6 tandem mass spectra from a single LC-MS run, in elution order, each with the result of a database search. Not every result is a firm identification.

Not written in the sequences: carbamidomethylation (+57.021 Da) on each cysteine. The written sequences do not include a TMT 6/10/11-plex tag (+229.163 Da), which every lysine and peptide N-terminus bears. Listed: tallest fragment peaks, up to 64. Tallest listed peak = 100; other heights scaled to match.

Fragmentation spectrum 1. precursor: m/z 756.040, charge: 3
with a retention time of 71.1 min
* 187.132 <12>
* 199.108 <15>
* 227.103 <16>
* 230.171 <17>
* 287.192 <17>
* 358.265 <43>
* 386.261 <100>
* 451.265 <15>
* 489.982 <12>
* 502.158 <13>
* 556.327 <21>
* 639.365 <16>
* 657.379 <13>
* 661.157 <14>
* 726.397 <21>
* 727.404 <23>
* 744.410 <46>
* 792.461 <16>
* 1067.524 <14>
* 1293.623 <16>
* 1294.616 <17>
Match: GVP[Oxidation]GTSPMPECDLVEYIR as its M+1 isotope, probability 90%
Order taken from the database: P3-G4, P7-M8, P9-E10, C11-D12, L13-E15, Y16-R18
Ion assignments:
mz,ion
199.11,int(PE-28)
227.10,int(PE)
230.17,whole tag
287.19,b1
358.27,a2
386.26,b2
451.27,y3
502.16,int(PECD)
556.33,b4
639.37,b5-18
657.38,b5
726.40,b6-18
727.40,b6-18 M+1
744.41,b6
792.46,y6
1067.52,y8
1293.62,y10
1294.62,y10 M+1

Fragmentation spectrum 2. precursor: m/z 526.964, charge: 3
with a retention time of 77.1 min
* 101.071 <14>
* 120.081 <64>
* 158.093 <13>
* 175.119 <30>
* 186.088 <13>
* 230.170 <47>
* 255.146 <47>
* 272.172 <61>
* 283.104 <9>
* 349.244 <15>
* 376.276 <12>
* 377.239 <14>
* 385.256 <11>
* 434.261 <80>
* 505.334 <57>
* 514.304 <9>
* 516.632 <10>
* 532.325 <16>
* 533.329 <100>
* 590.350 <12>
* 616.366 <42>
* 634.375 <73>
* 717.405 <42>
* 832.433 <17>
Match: FGVTIDGQFLPR, probability 99%
Order taken from the database: G7-Q8
Ion assignments:
mz,ion
101.07,imm Q
120.08,imm F
158.09,y1-17
175.12,y1
186.09,int(GQ)
230.17,whole tag
255.15,y2-17
272.17,y2
349.24,a1
377.24,b1
385.26,y3
434.26,b2
505.33,a3
532.33,y4
533.33,b3
616.37,b4-18
634.38,b4
717.41,y6
832.43,y7

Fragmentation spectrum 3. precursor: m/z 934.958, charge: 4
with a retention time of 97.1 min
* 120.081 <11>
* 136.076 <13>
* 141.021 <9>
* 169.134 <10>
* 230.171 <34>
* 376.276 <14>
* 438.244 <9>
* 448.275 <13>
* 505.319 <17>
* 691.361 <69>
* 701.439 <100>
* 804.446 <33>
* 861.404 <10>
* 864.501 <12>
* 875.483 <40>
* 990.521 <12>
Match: AFAGDIANQCASDAVQIFGGNGFNSEYPVEK as its M+2 isotope, probability 70% or AFAGDIAN[Deamidated]QCASDAVQIFGGNGFNSEYPVEK as its M+1 isotope, probability 10%
Ion assignments (best match):
mz,ion
120.08,imm F
136.08,imm Y
230.17,whole tag
376.28,y1
448.28,b2
505.32,y2
691.36,b5
701.44,y4
804.45,b6
864.50,y5
875.48,b7

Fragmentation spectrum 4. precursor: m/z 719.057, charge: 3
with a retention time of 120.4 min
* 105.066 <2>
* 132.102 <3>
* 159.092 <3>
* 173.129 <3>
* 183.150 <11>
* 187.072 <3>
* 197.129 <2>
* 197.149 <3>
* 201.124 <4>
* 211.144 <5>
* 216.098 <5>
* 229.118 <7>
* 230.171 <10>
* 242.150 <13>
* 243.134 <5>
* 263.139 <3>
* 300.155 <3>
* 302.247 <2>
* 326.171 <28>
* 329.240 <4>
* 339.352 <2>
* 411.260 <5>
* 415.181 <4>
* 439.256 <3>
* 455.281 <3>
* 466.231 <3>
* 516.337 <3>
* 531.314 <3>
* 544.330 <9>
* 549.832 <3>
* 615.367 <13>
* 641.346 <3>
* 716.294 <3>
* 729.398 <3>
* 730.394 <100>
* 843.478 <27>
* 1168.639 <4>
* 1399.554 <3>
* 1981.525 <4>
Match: VGSAADIPLDIGELDLSQL, probability 90%
Order taken from the database: G2-A4, P8-D10, I11-Q18
Ion assignments:
mz,ion
132.10,y1
173.13,int(LS-28)
183.15,int(IP-28)
187.07,int(AD)
201.12,int(LS)
211.14,int(IP)
216.10,int(SQ)
229.12,int(DI)
230.17,whole tag
242.15,y2-18
243.13,y2-17
300.16,int(ADI)
326.17,int(DIP)
329.24,b1
415.18,int(DIGE)
439.26,int(DIPL)
455.28,b3-18
516.34,a4
544.33,b4
615.37,b5
730.39,b6
843.48,b7
1168.64,b10

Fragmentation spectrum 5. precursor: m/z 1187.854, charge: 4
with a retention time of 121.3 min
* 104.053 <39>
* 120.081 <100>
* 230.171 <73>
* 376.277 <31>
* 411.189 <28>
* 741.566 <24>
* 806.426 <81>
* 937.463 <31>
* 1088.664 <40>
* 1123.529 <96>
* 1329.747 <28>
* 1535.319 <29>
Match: DLYNAMADFMDCSIVIPPTDIQDDSMLKPIINFQK as its M+2 isotope, probability 60%
Ion assignments:
mz,ion
104.05,imm M
120.08,imm F
230.17,whole tag
376.28,y1
411.19,int(PPTD)
806.43,b5
937.46,b6
1088.66,y7
1123.53,b8
1329.75,y19(2+)

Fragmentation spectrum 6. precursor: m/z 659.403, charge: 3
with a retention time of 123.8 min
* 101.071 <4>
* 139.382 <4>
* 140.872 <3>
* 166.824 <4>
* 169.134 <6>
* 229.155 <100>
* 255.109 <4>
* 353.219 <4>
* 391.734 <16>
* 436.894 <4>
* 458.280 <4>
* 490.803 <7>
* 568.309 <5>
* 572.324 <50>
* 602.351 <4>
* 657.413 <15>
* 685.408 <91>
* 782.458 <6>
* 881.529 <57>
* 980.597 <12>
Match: DLNLPVVGSQIVGLIPL, probability 90%
Order taken from the database: D1-L2, G8-I15, P16-L17
Ion assignments:
mz,ion
101.07,imm Q
229.16,y2
353.22,int(PVVG)
458.28,b2
568.31,int(PVVGSQ)
572.32,b3
657.41,a4
685.41,b4
782.46,b5
881.53,b6
980.60,b7

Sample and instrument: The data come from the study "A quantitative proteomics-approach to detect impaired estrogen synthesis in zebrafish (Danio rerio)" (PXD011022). The biological material was derived from Danio rerio. The sample: material: liver; time: 21 days exposure. Digestion protease: trypsin. The spectra were recorded on Q Exactive.